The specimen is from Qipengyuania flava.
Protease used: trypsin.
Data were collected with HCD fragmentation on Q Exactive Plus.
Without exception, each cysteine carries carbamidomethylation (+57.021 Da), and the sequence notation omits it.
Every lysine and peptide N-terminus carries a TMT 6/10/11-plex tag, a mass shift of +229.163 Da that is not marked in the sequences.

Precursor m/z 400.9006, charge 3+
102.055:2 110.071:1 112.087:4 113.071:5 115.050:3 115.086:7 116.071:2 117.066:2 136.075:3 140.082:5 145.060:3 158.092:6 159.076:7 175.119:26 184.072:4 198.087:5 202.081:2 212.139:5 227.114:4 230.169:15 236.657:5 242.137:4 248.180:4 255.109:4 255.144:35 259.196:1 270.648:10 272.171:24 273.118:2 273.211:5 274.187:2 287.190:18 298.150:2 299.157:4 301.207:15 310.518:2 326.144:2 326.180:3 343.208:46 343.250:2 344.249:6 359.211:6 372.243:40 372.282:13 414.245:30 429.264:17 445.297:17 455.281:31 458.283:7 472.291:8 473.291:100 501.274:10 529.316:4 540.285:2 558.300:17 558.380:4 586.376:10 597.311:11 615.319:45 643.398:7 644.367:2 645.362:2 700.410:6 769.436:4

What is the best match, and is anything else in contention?
AATIGGSAAPR [0.99]

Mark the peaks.
y1 at 175.119, y2 at 272.171, y3 at 343.208, y4 at 414.245, y5 at 501.274, y6 at 558.300, y7 at 615.319, b1 at 301.207, b2 at 372.243, b3 at 473.291, b4 at 586.376, b5 at 643.398, b6 at 700.410, y1-NH3 at 158.092, y2-NH3 at 255.144, y3-NH3 at 326.180, y5-H2O²⁺ at 242.137, y6-H2O at 540.285, y6-H2O²⁺ at 270.648, y7-H2O at 597.311, y7-H2O²⁺ at 299.157, b3-H2O at 455.281, b7-H2O at 769.436, a1 at 273.211, a2 at 344.249, a3 at 445.297, a4 at 558.380, internal GG at 115.050, internal GS-CO at 117.066, internal GS at 145.060, internal SA at 159.076, internal GGS-H2O at 184.072, internal GGS at 202.081, internal GGSA at 273.118, immonium R-NH3 at 112.087, whole tag at 230.169

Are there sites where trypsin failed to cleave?
No missed sites.